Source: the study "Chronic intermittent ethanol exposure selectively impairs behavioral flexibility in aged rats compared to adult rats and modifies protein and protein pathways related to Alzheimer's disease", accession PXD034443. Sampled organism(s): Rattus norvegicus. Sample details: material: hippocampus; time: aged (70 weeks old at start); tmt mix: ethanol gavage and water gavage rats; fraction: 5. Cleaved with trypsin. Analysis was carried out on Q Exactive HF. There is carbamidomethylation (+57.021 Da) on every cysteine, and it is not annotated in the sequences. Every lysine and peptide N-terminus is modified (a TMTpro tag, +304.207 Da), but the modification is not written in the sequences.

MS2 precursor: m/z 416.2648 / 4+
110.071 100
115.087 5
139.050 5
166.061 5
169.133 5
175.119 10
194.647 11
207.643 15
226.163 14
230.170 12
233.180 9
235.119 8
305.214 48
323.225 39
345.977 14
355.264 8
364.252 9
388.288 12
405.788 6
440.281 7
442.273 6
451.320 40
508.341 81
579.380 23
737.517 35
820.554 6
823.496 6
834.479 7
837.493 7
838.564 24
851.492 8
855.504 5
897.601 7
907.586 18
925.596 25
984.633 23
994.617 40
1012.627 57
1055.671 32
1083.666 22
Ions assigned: {"451.320": "y1", "226.163": "y1²⁺", "508.341": "y2", "579.380": "y3", "737.517": "b1", "838.564": "b2", "925.596": "b3", "1012.627": "b4", "1083.666": "b5", "820.554": "b2-H2O", "907.586": "b3-H2O", "994.617": "b4-H2O", "897.601": "a3", "984.633": "a4", "1055.671": "a5", "305.214": "tag ion"}
Suggested sequence: KTSSAAGK
Estimated confidence: high
Not ruled out: none found
Modified residues: only the fixed ones | Calculated monoisotopic mass: 1661.0294 Da | Mass error: +0.4 ppm | Explained intensity: 61% | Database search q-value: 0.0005 | Protein's organism: Rattus norvegicus | Order taken from the database: none